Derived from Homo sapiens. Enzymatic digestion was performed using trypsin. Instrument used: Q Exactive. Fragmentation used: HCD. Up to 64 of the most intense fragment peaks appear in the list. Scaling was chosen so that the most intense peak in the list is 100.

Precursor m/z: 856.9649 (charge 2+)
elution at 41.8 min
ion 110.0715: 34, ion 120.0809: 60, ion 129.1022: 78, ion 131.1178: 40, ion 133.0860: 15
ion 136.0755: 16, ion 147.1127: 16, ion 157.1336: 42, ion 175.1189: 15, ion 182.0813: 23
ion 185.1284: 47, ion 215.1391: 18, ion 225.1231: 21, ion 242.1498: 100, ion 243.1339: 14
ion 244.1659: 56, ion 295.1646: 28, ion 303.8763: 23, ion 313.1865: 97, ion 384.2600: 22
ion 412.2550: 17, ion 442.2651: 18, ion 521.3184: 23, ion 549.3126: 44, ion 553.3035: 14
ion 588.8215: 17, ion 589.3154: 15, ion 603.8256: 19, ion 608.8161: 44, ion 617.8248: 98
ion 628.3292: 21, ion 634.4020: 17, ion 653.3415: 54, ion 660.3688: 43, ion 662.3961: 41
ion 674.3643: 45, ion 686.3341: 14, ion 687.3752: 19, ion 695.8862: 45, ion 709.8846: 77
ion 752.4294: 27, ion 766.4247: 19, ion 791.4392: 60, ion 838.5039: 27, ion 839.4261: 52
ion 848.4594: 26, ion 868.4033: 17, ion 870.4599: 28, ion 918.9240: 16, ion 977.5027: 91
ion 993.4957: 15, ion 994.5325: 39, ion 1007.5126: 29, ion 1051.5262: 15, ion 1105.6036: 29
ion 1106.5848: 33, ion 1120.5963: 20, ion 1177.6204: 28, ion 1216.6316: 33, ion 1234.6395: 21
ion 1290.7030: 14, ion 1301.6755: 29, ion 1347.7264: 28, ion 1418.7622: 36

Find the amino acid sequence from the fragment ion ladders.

With a charge of 2+, the precursor at m/z 856.9649 amounts to 1711.915 Da as a neutral molecule.

y series, reading in from the C-terminus, initial value water plus a proton (19.018):
y1 182.0813: +163.0635 = Y
y2 295.1646: +113.0833 = L/I
y? 1051.5262: +756.3616 = an unassigned stretch
y? 1301.6755: +250.1493 = a mass that would fit H + L/I
Last y -> MH+ (whole peptide): 411.25 = an unassigned stretch

We read the b series from the N-terminus, starting from a proton (1.007):
b2 242.1498: +241.1425 = a mass that would fit L/I + Q
b3 313.1865: +71.0367 = A
b4 412.2550: +99.0685 = V
b5 549.3126: +137.0576 = H
b6 662.3961: +113.0835 = L/I
b7 791.4392: +129.0431 = E
b8 848.4594: +57.0202 = G
b9 977.5027: +129.0433 = E
b10 1105.6036: +128.1009 = K
b11 1234.6395: +129.0359 = E
b12 1347.7264: +113.0869 = L/I
b13 1418.7622: +71.0358 = A
Last b ion to MH+ minus water: 276.15 = a mass that would fit L/I + Y

What the steps support is <241.1425>AVHLEGEKELALY; they leave the rest open. Leu and Ile weigh the same, so both are written L.

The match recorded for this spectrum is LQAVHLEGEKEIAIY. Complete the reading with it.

The gap of 241.1425 is LQ, calculated 241.143.
Whole peptide: calculated 1711.914 Da, measured 1711.915.

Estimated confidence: confident, 99%
Interpreted peaks: 110.0715 imm. H | 136.0755 imm. Y | 157.1336 int(IA-28) | 182.0813 y1 | 185.1284 int(IA) | 215.1391 int(LE-28) | 225.1231 b2-17 | 242.1498 b2 | 243.1339 int(LE) | 295.1646 y2 | 313.1865 b3 | 384.2600 a4 | 412.2550 b4 | 442.2651 int(KEIA) | 521.3184 a5 | 549.3126 b5 | 553.3035 b10(2+) | 608.8161 b11-18(2+) | 617.8248 b11(2+) | 634.4020 a6 | 662.3961 b6 | 674.3643 b12(2+) | 709.8846 b13(2+) | 766.4247 b14(2+) | 791.4392 b7 | 848.4594 b8 | 977.5027 b9 | 1051.5262 y9 | 1105.6036 b10 | 1216.6316 b11-18 | 1234.6395 b11 | 1301.6755 y11 | 1347.7264 b12 | 1418.7622 b13